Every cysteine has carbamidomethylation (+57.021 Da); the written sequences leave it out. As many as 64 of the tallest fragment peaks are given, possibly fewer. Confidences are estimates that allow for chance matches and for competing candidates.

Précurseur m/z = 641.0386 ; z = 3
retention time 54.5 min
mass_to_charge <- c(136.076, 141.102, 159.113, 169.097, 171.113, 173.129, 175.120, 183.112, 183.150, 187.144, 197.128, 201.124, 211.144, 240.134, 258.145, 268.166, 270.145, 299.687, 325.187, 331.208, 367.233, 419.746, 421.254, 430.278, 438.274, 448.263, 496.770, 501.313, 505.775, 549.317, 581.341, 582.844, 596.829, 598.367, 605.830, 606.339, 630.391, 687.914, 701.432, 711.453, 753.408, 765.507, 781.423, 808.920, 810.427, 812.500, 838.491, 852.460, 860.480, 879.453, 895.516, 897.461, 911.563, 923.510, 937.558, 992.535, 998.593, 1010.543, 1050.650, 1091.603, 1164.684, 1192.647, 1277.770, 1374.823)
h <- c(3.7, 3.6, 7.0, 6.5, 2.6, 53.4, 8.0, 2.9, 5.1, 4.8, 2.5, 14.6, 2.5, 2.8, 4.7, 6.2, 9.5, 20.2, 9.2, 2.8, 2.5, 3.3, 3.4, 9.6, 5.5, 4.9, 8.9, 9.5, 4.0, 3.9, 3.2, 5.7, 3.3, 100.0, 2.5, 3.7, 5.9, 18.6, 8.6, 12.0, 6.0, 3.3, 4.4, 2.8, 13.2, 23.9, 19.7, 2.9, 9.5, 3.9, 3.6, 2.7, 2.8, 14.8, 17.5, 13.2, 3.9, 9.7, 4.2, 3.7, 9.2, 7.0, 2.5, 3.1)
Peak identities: int. PA-CO (141.102), int. PA (169.097), b2 (171.113), y1 (175.120), int. LP-CO (183.150), int. LP (211.144), int. PAV (268.166), y6^2+ (299.687), y3 (331.208), int. PAVV (367.233), b4 (421.254), y4 (430.278), b10-H2O^2+ (496.770), y5 (501.313), b10^2+ (505.775), b5 (549.317), y6-NH3 (581.341), b12-H2O^2+ (596.829), y6 (598.367), b12^2+ (605.830), b6 (606.339), y7 (711.453), b7 (753.408), b8 (810.427), y8 (812.500), y18-H2O^2+ (895.516), y9 (911.563), b9 (923.510), b10-H2O (992.535), y10 (998.593), b10 (1010.543), b11-H2O (1091.603), b12-H2O (1192.647)
Suggested sequence: LGLHQGFGLSVTLPAVVGR - high
Modified residues: none
Share of listed intensity explained: 56%
Cleavages seen: 15 of 18
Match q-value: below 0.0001
Source protein: Short chain 3-hydroxyacyl-CoA dehydrogenase / enoyl-CoA hydratase (FRAAL5547, Q0RED0)
Protein positions: 137-155
Species: Frankia alni
Precursor neutral mass: 1920.094 Da
Probable second peptide in the scan: SLGSSNPINIVHATVAALR (3+), giving b2 (201.124), b3 (258.145), y6 (630.391), y7 (701.432), y8 (838.491), y9 (937.558), y11 (1164.684), y12 (1277.770), y13 (1374.823)

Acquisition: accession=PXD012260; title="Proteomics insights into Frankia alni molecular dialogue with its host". Source organism: Frankia alni ACN14a. Sample details: strain: ACN14a. The enzyme used for digestion was trypsin. Instrument used: Q Exactive.